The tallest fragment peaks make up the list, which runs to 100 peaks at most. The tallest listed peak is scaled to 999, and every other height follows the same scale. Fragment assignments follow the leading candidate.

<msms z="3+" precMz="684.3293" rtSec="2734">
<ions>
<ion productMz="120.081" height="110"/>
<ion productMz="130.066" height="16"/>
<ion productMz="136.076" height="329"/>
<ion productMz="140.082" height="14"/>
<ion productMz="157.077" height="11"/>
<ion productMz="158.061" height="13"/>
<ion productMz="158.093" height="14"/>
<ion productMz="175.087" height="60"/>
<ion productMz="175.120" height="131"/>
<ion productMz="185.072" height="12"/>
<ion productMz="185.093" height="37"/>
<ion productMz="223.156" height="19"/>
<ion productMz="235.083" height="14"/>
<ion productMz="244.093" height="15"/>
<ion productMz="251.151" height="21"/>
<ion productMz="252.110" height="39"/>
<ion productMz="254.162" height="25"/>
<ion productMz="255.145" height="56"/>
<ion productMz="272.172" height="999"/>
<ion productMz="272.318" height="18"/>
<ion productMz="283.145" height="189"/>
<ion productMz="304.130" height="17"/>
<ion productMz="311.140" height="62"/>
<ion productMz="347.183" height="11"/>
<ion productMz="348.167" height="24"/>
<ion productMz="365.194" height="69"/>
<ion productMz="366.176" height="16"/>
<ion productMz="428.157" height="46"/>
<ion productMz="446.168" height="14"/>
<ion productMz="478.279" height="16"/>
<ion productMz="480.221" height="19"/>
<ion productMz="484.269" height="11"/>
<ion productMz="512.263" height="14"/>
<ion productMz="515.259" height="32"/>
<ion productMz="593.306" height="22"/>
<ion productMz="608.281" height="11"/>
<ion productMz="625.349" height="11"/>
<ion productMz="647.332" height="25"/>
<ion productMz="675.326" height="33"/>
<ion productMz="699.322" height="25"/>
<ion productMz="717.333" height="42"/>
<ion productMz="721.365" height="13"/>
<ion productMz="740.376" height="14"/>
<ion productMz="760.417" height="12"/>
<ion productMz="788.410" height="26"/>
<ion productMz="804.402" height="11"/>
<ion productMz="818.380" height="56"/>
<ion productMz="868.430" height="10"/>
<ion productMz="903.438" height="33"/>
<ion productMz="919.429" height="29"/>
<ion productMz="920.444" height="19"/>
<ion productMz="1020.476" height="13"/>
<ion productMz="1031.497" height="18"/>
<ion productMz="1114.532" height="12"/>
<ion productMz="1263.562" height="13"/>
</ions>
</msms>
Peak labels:
m/z 272.172: y2
m/z 136.076: imm(Y)
m/z 283.145: a2
m/z 175.120: y1
m/z 120.081: imm(F)
m/z 365.194: int(LNH)
m/z 311.140: b2
m/z 818.380: y6
m/z 255.145: y2-NH3
m/z 717.333: y5
m/z 252.110: int(NH)
m/z 903.438: b7
m/z 675.326: b5
m/z 515.259: y4
m/z 919.429: y7
m/z 788.410: b6
m/z 647.332: a5
m/z 699.322: y5-H2O
m/z 254.162: y2-H2O
m/z 251.151: int(HI)
m/z 480.221: int(NHID)
m/z 223.156: int(HI-CO)
m/z 1031.497: b8
m/z 304.130: int(TW(ox))
m/z 366.176: int(HID)
m/z 478.279: int(LNHI)
m/z 244.093: int(DQ)
m/z 446.168: int(W(ox)QD)
m/z 158.093: y1-NH3
m/z 512.263: int(FLNH)
m/z 1020.476: y8
m/z 1263.562: y10
m/z 760.417: a6
m/z 1114.532: b9-H2O
Likeliest peptide: YFLNHIDQTTTW(ox)QDPR, probability 0.90
Elemental formula: C92H131N25O29; Precursor error: +5.7 ppm; Cleavages seen: 11 of 15; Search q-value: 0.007; Taxon: Homo sapiens; Residues the ladder does not order: Y1-F2, L3-H5, Q13-D14

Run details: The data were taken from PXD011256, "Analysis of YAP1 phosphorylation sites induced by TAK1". This one is from Homo sapiens. Conditions of this sample: strain: HEK293T; material: cells; genotype: Flag-YAP with HA-TAK1 kinase-dead overexpression; extract: anti-Flag immunoprecipitate (YAP). The peptides result from digestion with trypsin. Fragment spectra were generated by HCD and measured on LTQ Orbitrap Elite.